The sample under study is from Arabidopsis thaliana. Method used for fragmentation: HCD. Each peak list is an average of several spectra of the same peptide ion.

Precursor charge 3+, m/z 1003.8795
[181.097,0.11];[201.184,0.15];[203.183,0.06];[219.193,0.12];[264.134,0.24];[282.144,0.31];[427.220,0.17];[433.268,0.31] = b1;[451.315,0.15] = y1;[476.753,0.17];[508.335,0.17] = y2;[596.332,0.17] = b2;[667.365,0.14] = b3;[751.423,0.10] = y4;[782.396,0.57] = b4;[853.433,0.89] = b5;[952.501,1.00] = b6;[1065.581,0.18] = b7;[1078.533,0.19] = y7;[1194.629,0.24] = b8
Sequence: [iTRAQ8plex]-QYADAVIEVLPTTLIPDDNEGK[iTRAQ8plex] [confident]
Molecular formula: C120[13C]14H217N31[15N]2O44; Theoretical neutral mass: 3008.6168 Da; Share of listed intensity explained: 76%; Protein's organism: Arabidopsis thaliana; Residues the ladder does not order: V9-I15, P16-D18, N19-E20